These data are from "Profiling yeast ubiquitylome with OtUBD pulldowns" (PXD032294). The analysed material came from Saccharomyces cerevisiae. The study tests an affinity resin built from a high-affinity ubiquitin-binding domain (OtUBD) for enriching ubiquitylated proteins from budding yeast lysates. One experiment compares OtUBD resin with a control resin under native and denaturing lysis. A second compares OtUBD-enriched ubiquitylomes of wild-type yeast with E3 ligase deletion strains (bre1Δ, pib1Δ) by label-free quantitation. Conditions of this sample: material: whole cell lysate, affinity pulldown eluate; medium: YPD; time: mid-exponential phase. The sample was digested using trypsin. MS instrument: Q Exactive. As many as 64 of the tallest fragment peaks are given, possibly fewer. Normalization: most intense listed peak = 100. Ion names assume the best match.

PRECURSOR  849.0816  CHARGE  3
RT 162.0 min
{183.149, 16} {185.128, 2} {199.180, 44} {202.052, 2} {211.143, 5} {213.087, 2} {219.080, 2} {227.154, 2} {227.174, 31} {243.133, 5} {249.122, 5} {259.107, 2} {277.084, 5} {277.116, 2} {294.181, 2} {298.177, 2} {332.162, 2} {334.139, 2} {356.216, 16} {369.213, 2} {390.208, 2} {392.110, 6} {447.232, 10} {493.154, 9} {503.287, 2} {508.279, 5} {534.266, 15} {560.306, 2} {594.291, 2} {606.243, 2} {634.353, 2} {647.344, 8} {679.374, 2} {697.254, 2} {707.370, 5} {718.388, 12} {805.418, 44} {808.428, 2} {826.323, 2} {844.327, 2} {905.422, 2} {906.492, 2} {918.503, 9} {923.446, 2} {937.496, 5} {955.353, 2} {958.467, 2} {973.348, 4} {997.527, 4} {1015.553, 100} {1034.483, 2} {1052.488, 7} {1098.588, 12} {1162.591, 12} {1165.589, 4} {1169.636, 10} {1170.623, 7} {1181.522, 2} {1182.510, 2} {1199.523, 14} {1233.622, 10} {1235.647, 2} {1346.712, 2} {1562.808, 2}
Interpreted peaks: 390.208 [y3 +GWK]; 447.232 [y4 +G]; 534.266 [y5 +S]; 647.344 [y6 +L]; 718.388 [y7 +A]; 805.418 [y8 +S]; 918.503 [y9 +I]; 1015.553 [y10 +P]; 508.279 [y10++]; 1162.591 [y11 +M[Oxidation]]; 1233.622 [y12 +A]; 1346.712 [y13 +I]; 227.174 [b2 +LI]; 356.216 [b3 +E]; 503.287 [b4 +F]; 560.306 [b5 +G]; 707.370 [b6 +F]; 808.428 [b7 +T]; 923.446 [b8 +D]; 1052.488 [b9 +E]; 1199.523 [b10 +M[Oxidation]]; 997.527 [y10-H2O]; 1098.588 [y11-CH4SO]; 1034.483 [b9-H2O]; 1181.522 [b10-H2O]; 199.180 [a2]; 679.374 [a6]; 183.149 [PI-CO internal]; 185.128 [IA internal]; 211.143 [PI internal]; 219.080 [AM[Oxidation] internal]; 243.133 [IE internal]; 249.122 [FT internal]; 259.107 [EF-H2O internal]; 277.084 [EM[Oxidation] internal]; 277.116 [EF internal]; 298.177 [PIS internal]; 332.162 [M[Oxidation]IA internal]; 334.139 [EFG internal]; 369.213 [PISA internal]; 392.110 [DEM[Oxidation] internal]; 493.154 [TDEM[Oxidation] internal]
Candidate sequences:
  LIEFGFTDEM[Oxidation]IAM[Oxidation]PISALSGGWK 99%
Intensity explained: 88%
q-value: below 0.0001
Protein match: Elongation factor 3A (YEF3, P16521)
Position in protein: 527-549
Taxon: Saccharomyces cerevisiae
Measured neutral mass: 2544.223 Da
Order taken from the database: G21-K23